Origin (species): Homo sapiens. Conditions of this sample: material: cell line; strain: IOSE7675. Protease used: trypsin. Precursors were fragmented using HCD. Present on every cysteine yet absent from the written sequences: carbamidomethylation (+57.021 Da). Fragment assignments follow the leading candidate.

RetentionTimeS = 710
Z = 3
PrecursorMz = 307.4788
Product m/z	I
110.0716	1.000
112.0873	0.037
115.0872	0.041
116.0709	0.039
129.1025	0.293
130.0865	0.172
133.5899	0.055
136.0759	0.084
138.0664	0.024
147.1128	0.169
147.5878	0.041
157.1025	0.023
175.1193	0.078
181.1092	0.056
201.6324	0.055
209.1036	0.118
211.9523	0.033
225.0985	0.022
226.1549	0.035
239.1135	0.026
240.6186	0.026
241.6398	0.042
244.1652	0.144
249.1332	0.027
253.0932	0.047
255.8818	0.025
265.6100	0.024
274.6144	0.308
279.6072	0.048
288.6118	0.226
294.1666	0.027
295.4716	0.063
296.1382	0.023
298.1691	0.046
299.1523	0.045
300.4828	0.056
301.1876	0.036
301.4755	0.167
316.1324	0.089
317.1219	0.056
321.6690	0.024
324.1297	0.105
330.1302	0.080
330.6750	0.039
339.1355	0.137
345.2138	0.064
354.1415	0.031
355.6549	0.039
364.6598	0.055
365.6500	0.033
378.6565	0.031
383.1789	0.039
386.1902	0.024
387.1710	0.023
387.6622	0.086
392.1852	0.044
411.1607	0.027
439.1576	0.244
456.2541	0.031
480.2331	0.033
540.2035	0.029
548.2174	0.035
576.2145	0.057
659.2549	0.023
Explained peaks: 147.1128 = y1 +K, 244.1652 = y2 +P, 345.2138 = y3 +T, 241.6398 = y4(2+) +H, 299.1523 = y5(2+) +D, 392.1852 = y7(2+) +AD, 209.1036 = b2 +HA, 324.1297 = b3 +D, 439.1576 = b4 +D, 576.2145 = b5 +H, 288.6118 = b5(2+), 339.1355 = b6(2+) +T, 387.6622 = b7(2+) +P, 129.1025 = y1-18, 130.0865 = y1-17, 226.1549 = y2-18, 383.1789 = y7-18(2+), 279.6072 = b5-18(2+), 659.2549 = b6-18, 330.1302 = b6-18(2+), 378.6565 = b7-18(2+), 181.1092 = a2, 296.1382 = a3, 411.1607 = a4, 548.2174 = a5, 301.4755 = precursor-18(3+), 225.0985 = internal DH-28, 239.1135 = internal HT, 253.0932 = internal DH, 354.1415 = internal DHT, 110.0716 = immonium H
Proposed peptide: HADDHTPK (confidence 99%)
Molecular formula: C38H57N13O14; Calculated monoisotopic mass: 919.4148 Da; Precursor error: -0.2 ppm; Share of listed intensity explained: 69%; Bonds covered: 7 of 7; Protein's organism: Homo sapiens; Neutral mass: 919.415 Da